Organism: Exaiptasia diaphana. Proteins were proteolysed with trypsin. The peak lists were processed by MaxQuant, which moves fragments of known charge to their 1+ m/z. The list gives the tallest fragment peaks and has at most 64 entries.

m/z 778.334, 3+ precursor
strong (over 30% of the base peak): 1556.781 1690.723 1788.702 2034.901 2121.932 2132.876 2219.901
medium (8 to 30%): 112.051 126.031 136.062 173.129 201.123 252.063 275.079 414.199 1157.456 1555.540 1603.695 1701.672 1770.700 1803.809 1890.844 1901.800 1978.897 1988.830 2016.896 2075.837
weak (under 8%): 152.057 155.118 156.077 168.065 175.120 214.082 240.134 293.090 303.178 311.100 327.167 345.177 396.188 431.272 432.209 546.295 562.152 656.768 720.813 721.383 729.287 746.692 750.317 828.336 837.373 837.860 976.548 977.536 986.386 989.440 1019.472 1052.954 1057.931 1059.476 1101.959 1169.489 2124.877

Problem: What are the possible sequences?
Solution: {"LSGSSLSSDDNLSQNS[Phospho]DDKQR": 0.85, "LSGSSLSSDDNLS[Phospho]QNSDDKQR": 0.10}
These differ only in where the modification sits.

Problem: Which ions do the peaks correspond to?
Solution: y1 (175.120); y2 (303.178); y3 (431.272); y4 (546.295); y6 (828.336); y9 (1157.456); y12(2+) (750.317); y14 (1701.672); y15 (1788.702); y16 (1901.800); y17 (1988.830); y18 (2075.837); y19 (2132.876); y20 (2219.901); b2 (201.123); b4 (345.177); b5 (432.209); y9-H3PO4 (1059.476); y14-H3PO4 (1603.695); y15-H3PO4 (1690.723); y16-H3PO4 (1803.809); y17-H3PO4 (1890.844); y17-NH3(2+) (986.386); y18-H3PO4(2+) (989.440); y19-H3PO4 (2034.901); y19-H2O(2+) (1057.931); y20-H3PO4 (2121.932); y20-NH3(2+) (1101.959); b3-H2O (240.134); b4-H2O (327.167); b5-H2O (414.199); b17-NH3 (1770.700); a2 (173.129)

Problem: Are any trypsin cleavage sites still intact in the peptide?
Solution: 1 (after K19).

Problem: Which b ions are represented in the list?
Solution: b2, b4 and b5.